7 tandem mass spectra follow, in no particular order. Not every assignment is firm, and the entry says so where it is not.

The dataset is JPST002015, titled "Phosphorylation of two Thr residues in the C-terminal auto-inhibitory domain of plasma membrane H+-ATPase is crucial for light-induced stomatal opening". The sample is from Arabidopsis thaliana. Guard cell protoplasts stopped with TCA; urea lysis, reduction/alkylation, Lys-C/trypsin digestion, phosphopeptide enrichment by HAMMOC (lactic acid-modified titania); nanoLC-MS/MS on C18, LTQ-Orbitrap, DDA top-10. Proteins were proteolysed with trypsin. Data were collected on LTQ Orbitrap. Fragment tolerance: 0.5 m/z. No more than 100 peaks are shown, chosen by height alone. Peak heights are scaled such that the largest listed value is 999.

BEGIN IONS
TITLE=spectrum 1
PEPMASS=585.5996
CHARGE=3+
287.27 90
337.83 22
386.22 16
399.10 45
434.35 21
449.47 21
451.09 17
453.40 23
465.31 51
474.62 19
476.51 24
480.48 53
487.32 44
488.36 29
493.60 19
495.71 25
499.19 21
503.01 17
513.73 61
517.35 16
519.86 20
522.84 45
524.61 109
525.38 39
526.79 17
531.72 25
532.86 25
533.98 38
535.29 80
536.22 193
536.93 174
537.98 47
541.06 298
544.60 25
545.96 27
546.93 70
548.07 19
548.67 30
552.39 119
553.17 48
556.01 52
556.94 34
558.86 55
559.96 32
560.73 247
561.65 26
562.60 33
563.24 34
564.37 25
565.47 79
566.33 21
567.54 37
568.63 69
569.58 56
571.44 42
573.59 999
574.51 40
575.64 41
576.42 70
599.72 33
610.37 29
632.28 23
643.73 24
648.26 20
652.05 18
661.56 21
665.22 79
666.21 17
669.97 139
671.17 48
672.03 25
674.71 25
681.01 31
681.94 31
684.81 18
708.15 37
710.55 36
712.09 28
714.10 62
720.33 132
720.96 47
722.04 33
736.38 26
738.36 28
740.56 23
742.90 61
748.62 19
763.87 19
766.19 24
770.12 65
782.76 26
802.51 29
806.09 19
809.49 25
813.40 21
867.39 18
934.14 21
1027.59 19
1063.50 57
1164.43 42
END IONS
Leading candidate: ESVTS(+79.97)PDRETPLTKD, probability 95%
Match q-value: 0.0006; Observed mass: 1753.777 Da; Stretches of unproven order: E1-V3, S5-E9, P11-D15
Assigned peaks:
573.59 → y5+
541.06 → b9++
536.93 → y14-H2O+++ or y14-NH3+++
669.97 → y11++
720.33 → y12++
287.27 → y5++
574.51 → y5+ isotope

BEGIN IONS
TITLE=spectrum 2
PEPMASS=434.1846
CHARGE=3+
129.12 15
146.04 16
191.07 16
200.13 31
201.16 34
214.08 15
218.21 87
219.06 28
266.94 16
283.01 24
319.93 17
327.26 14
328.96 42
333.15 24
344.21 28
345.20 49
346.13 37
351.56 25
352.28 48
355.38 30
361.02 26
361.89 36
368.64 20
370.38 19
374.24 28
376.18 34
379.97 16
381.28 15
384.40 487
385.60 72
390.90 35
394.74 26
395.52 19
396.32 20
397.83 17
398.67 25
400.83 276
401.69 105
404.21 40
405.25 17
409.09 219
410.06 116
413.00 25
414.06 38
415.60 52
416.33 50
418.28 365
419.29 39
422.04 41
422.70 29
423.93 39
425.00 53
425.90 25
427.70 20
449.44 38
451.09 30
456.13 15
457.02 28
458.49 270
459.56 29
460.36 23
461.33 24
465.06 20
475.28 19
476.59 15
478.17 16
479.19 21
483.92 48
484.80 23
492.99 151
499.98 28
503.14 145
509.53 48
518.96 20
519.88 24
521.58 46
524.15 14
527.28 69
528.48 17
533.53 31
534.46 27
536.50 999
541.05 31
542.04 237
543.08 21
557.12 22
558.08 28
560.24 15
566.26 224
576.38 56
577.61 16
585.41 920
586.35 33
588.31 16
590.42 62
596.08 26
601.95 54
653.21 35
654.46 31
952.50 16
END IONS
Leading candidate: MSS(+79.97)PERWEAK, probability 95%
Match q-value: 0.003; Observed mass: 1299.532 Da; Stretches of unproven order: S2-S3, P4-E5, W7-E8, A9-K10
Assigned peaks:
536.50 → y9-H3PO4++
585.41 → y9++
384.40 → b6++
400.83 → y6-H2O++
458.49 → y7++
542.04 → y8++ or b8++
492.99 → y8-H3PO4++ or b8-H3PO4++
218.21 → y2+
345.20 → y5++

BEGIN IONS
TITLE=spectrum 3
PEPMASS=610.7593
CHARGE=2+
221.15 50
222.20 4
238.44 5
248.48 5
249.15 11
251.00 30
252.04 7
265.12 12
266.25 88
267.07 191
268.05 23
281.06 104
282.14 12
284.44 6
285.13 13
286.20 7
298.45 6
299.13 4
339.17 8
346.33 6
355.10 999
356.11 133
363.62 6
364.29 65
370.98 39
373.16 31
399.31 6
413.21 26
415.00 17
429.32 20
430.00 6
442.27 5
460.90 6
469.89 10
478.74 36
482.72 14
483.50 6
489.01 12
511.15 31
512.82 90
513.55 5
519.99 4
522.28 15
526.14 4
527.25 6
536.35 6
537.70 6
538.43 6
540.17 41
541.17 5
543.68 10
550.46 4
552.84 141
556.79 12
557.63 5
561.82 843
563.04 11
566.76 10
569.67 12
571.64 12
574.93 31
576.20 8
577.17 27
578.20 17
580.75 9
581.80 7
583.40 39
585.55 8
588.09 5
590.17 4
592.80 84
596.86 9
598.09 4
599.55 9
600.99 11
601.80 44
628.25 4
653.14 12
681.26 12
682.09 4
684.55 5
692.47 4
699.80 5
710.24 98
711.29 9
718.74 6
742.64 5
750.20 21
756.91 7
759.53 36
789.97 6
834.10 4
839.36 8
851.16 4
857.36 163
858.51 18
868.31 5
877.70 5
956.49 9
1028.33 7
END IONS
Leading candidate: S(+79.97)PVFGLS(+79.97)PTR, probability 98%
Observed mass: 1219.504 Da; Stretches of unproven order: S1-V3, G5-L6, P8-R10
Assigned peaks:
561.82 → prec-H3PO4++
857.36 → y7+
710.24 → y6+
266.25 → b3-H3PO4+
601.80 → prec-H2O++
540.17 → y4+
583.40 → b6-H3PO4+
759.53 → y7-H3PO4+
373.16 → y3+
511.15 → b4+
413.21 → b4-H3PO4+
750.20 → b7-H3PO4+
711.29 → y6+ isotope
541.17 → y4+ isotope

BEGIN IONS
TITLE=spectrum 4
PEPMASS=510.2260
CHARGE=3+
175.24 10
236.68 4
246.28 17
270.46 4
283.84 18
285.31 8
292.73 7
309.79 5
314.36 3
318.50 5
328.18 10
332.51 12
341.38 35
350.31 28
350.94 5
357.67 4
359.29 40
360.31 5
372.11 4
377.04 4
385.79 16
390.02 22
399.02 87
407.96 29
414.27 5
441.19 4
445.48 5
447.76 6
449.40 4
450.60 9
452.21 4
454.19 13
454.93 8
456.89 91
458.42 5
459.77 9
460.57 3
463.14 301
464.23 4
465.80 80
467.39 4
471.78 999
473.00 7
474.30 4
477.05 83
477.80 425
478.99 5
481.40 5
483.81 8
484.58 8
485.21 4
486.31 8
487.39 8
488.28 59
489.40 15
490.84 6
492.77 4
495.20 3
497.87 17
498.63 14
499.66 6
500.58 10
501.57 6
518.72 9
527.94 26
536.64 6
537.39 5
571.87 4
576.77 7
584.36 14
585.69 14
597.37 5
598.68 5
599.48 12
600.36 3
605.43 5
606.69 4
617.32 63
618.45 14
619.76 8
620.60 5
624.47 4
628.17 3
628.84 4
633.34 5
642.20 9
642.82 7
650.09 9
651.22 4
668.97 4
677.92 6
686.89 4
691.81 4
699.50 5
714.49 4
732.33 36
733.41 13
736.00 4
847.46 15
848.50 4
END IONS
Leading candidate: RKETS(+79.97)DDEELAR, probability 70% or RKET(+79.97)SDDEELAR, probability 30%
Too few site-determining ions to place the modification firmly.
Observed mass: 1527.656 Da
Assigned peaks (top candidate):
477.80 → prec-H3PO4+++
456.89 → b7++
399.02 → b6++
617.32 → y5+
488.28 → y4+
359.29 → y3+
732.33 → y6+
407.96 → b7-H3PO4++
350.31 → b6-H3PO4++
489.40 → y4+ isotope
618.45 → y5+ isotope
733.41 → y6+ isotope
360.31 → y3+ isotope

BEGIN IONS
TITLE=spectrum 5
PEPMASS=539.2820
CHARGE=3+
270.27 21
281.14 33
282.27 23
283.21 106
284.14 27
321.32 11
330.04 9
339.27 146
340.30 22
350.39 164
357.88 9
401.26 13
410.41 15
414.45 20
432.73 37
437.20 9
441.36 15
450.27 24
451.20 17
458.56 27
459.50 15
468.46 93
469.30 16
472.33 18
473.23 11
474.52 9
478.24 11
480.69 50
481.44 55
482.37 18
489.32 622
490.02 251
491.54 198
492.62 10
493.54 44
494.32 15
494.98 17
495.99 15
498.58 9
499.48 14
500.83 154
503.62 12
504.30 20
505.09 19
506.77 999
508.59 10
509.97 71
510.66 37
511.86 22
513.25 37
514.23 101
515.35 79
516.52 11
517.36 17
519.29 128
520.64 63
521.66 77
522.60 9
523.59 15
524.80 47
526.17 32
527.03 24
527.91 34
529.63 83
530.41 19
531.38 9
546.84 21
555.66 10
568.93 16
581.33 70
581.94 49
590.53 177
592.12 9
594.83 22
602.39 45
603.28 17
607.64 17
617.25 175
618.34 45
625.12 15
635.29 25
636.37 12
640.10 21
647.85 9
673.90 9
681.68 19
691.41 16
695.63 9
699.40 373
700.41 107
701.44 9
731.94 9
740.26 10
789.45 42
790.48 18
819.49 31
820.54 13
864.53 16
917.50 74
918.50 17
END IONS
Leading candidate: RIS(+79.97)PTPGKPSGPVSR, probability 85% or RISPT(+79.97)PGKPSGPVSR, probability 15%
Too few site-determining ions to place the modification firmly.
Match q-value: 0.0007; Observed mass: 1614.824 Da; Stretches of unproven order: R1-I2, P4-T5, P6-G7, S10-R15
Assigned peaks (top candidate):
506.77 → prec-H3PO4+++
699.40 → y7+
491.54 → y10++
590.53 → y12++
617.25 → b5-H2O+
350.39 → y7++
339.27 → b3-H3PO4+ or b9+++
700.41 → y7+ isotope
917.50 → b8+
602.39 → y6+
789.45 → b7+
819.49 → b8-H3PO4+
635.29 → b5+
270.27 → b2+
414.45 → y8++
790.48 → b7+ isotope
918.50 → b8+ isotope
603.28 → y6+ isotope
820.54 → b8-H3PO4+ isotope
636.37 → b5+ isotope

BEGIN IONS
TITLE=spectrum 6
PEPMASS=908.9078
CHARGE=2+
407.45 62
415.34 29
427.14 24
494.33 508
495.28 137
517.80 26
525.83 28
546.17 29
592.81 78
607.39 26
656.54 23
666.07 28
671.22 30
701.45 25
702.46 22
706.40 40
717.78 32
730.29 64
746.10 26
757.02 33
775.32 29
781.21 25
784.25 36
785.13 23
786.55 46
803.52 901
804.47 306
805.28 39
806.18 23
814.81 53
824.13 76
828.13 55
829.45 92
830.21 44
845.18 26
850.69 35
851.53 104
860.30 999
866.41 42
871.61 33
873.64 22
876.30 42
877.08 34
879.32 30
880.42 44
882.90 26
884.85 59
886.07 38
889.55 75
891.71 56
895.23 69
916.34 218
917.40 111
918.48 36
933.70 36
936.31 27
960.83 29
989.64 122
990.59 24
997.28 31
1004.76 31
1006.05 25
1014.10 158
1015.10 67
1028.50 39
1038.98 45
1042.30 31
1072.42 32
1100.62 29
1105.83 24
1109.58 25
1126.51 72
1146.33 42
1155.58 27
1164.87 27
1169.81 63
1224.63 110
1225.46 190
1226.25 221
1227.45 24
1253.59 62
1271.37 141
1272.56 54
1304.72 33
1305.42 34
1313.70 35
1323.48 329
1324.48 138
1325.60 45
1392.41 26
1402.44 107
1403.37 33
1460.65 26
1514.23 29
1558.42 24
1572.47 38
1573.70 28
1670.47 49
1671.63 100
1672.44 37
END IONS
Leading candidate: AVDEMS(+79.97)DGEPLVSFLK, probability 99%
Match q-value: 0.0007; Observed mass: 1815.801 Da; Stretches of unproven order: A1-E4, S6-D7, G8-E9, F14-K16
Assigned peaks:
860.30 → prec-H3PO4++
803.52 → y7+
494.33 → y4+
1323.48 → b12+
804.47 → y7+ isotope
916.34 → b9-H3PO4+
1225.46 → b12-H3PO4+
1014.10 → b9+
1271.37 → y11+
1324.48 → b12+ isotope
495.28 → y4+ isotope
989.64 → y9+
917.40 → b9-H3PO4+ isotope
1224.63 → b11+
1402.44 → y12+
1126.51 → b11-H3PO4+
1015.10 → b9+ isotope
730.29 → b7-H3PO4+
1253.59 → y11-H2O+
407.45 → y3+
828.13 → b7+
1272.56 → y11+ isotope
786.55 → y7-NH3+
706.40 → y6+
1305.42 → b12-H2O+
1403.37 → y12+ isotope
1304.72 → y12-H3PO4+
415.34 → b4+
546.17 → b5+
990.59 → y9+ isotope

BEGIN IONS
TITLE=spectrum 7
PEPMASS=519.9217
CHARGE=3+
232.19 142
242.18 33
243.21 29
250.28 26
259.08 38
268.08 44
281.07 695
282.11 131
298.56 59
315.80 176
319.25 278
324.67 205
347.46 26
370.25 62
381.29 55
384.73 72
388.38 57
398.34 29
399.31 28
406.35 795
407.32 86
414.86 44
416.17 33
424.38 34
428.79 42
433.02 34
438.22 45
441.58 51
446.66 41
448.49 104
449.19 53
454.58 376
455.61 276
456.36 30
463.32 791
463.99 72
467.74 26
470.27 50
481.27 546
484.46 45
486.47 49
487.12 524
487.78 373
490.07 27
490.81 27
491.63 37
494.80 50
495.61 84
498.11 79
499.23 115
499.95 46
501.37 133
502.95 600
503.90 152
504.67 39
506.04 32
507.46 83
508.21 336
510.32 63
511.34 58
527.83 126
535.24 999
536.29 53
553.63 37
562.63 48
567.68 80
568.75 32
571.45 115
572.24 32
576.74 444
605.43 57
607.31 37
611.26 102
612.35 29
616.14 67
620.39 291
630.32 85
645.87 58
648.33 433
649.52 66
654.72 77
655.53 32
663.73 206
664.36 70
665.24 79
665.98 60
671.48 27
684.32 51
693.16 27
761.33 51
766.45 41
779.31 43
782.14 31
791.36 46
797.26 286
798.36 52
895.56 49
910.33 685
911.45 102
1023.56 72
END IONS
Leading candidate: KSES(+79.97)ATLLIESSGR, probability 60% or KS(+79.97)ESATLLIESSGR, probability 35%
Too few site-determining ions to place the modification firmly.
Protein's organism: Arabidopsis thaliana; Observed mass: 1556.743 Da
Assigned peaks (top candidate):
535.24 → y5+
406.35 → y4+
463.32 → b9-H3PO4++
910.33 → b8+
487.12 → prec-H3PO4+++
576.74 → b10++
648.33 → y6+
620.39 → b11++
797.26 → b7+
319.25 → y3+
663.73 → b12++
324.67 → y6++
232.19 → y2+
527.83 → b10-H3PO4++
571.45 → b11-H3PO4++
611.26 → b11-H2O++
911.45 → b8+ isotope
407.32 → y4+ isotope
630.32 → y6-H2O+
1023.56 → b9+
649.52 → y6+ isotope
536.29 → y5+ isotope
798.36 → b7+ isotope
761.33 → y7+
684.32 → b6+